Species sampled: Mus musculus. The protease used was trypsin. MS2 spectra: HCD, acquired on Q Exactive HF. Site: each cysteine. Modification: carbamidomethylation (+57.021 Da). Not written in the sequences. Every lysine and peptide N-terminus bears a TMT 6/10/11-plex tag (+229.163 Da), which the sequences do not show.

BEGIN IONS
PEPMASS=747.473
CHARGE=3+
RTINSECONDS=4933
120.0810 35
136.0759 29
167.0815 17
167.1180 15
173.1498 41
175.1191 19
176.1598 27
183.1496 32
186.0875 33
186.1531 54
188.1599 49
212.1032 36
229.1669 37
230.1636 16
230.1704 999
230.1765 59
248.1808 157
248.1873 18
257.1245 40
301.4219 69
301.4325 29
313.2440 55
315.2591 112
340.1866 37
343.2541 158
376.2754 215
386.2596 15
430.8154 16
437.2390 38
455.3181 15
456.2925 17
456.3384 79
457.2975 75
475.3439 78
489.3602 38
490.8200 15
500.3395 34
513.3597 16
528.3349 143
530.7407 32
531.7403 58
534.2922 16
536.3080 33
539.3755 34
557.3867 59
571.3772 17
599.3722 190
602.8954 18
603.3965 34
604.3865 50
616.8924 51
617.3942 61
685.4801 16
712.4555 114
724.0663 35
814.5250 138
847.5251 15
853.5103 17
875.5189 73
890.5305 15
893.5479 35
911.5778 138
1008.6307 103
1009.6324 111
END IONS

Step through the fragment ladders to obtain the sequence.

The neutral mass calculated from the precursor m/z 747.473 and charge 3+ is 2239.397 Da.

The y ladder begins at 19.018 (water plus a proton) and is read from the C-terminus:
y1 376.2754: +357.2576 = K(+229.16)
y2 475.3439: +99.0685 = V
y3 604.3865: +129.0426 = E
y5 814.5250: +210.1385 = a mass that would fit L/I + P
y6 911.5778: +97.0528 = P
y7 1008.6307: +97.0529 = P
From the last y ion up to MH+: 1231.77 = an open gap

b series from the N-terminal end, starting value H+ (1.007):
b1 343.2541: +342.2468 = L/I with the terminal +229.16
b2 457.2975: +114.0434 = N
b3 528.3349: +71.0374 = A
b4 599.3722: +71.0373 = A
b5 712.4555: +113.0833 = L/I
b6 875.5189: +163.0634 = Y

Joining the ladders at b 875.5189 and y 1008.6307: 357.26 = K(+229.16)

These singly charged ions give only part of the sequence: LNAALYKPP[210.1385]EVK. L stands for leucine or isoleucine, which have the same mass.

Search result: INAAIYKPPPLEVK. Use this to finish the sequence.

Gap 210.1385 -> PL (210.137)
Whole peptide: calculated 2239.391 Da, measured 2239.397.

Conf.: very strong, 99%
Interpreted peaks:
136.0759 immonium Y
230.1704 whole tag
257.1245 int NAA
315.2591 a1
340.1866 int PLE
343.2541 b1
376.2754 y1
437.2390 int PPLE
456.2925 y6++
457.2975 b2
475.3439 y2
500.3395 a3
528.3349 b3
534.2922 int PPPLE
536.3080 int PPLEV
571.3772 a4
599.3722 b4
604.3865 y3
616.8924 b7++
617.3942 b7++ isotope
712.4555 b5
814.5250 y5
847.5251 a6
875.5189 b6
911.5778 y6
1008.6307 y7
1009.6324 y7 isotope